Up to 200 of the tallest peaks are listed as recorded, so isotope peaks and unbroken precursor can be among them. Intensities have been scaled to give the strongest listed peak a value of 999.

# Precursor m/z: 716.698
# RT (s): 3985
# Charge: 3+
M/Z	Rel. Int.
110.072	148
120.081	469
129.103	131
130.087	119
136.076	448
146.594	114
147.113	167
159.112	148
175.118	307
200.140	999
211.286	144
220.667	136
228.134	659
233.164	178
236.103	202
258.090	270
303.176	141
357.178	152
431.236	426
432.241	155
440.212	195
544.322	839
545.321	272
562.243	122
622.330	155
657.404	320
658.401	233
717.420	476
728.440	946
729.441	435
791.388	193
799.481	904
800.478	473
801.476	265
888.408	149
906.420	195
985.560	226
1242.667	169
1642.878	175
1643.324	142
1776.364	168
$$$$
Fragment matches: y1 +R (175.118), y2 +Q (303.176), y3 +Q (431.236), y4 +L (544.322), y5 +I (657.404), y6 +A (728.440), y7 +A (799.481), y11 (1242.667), b2 +NL (228.134), b3 +E (357.178), b7 (791.388), b8 +D (906.420), b4-H2O (440.212), b8-H2O (888.408), a2 (200.140), internal PC(cam) (258.090), Imm-Y (136.076), y3+i (432.241), y4+i (545.321), y6+i (729.441), y7+i (800.478), y7+2i (801.476)
Peptide: NLETYGLDPC(cam)SVAAILQQR - confident, 99%
Elemental formula: C92H150N26O31S
Matched intensity: 71%
Bond coverage: 11 of 18
Measured neutral mass: 2147.072 Da
Order not fixed by the main ion series: N1-L2, T4-L7, P9-V12

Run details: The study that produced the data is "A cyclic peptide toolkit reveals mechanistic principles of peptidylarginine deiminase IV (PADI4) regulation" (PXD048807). Biological source: Mus musculus. The protein sample was treated with trypsin for digestion. Instrument: Q Exactive; fragmentation: HCD.